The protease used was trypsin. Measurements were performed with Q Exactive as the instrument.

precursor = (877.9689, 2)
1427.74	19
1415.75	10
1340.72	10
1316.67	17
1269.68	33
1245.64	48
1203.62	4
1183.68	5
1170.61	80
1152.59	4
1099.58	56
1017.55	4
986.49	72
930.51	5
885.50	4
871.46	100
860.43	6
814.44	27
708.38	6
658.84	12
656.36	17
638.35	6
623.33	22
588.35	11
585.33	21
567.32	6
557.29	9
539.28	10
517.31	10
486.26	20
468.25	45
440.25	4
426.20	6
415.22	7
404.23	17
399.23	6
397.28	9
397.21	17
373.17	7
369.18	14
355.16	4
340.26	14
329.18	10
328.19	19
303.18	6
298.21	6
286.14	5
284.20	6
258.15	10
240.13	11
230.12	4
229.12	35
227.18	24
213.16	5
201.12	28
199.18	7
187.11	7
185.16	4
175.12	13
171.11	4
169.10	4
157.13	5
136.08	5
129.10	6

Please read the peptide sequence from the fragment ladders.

The neutral mass calculated from the precursor m/z 877.9689 and charge 2+ is 1753.923 Da.

Series: y; read from: C-terminus; start: water plus a proton (19.018):
y1 175.12: +156.10 = R
y2 303.18: +128.06 = Q
y3 404.23: +101.05 = T
y4 517.31: +113.08 = L/I
y5 588.35: +71.04 = A
y7 814.44: +226.09 = a gap that may be E + P (this step gives no order)
y8 871.46: +57.02 = G
y9 986.49: +115.03 = D
y10 1099.58: +113.09 = L/I
y11 1170.61: +71.03 = A
y12 1269.68: +99.07 = V
y13 1340.72: +71.04 = A
y14 1427.74: +87.02 = S
What remains between the final y ion and the whole peptide (MH+)? 327.19 = a gap, not read here

The b ladder begins at 1.007 (a proton) and is read from the N-terminus:
b2 229.12: +228.11 = a gap that may be D + L/I, or E + V, or M + P (this step gives no order)
b3 328.19: +99.07 = V
b4 415.22: +87.03 = S
b5 486.26: +71.04 = A
b6 585.33: +99.07 = V
b7 656.36: +71.03 = A

Partial sequence: [gap 228.11]VSAVALDG[gap 226.09]ALTQR. L = Leu or Ile.

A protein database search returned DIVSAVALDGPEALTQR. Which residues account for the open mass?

Gap 228.11 -> DI (228.111)
Gap 226.09 -> PE (226.095)
The whole peptide comes to 1753.921 Da, against 1753.923 measured.

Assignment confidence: 99%
Labelled peaks:
internal VS-H2O	169.10
internal AV	171.11
y1	175.12
internal IV-CO	185.16
internal VS	187.11
a2	201.12
internal IV	213.16
b2	229.12
internal VSA-H2O	240.13
internal VSA	258.15
internal VAL	284.20
internal LDG	286.14
y2	303.18
b3	328.19
internal SAVA	329.18
internal GPEA	355.16
b4-H2O	397.21
internal VALD	399.23
y3	404.23
b4	415.22
b5-H2O	468.25
b5	486.26
y4	517.31
b6-H2O	567.32
b6	585.33
y5	588.35
b7-H2O	638.35
b7	656.36
y7	814.44
y8	871.46
y9	986.49
y10	1099.58
y11-H2O	1152.59
y11	1170.61
y12	1269.68
y13	1340.72
y14	1427.74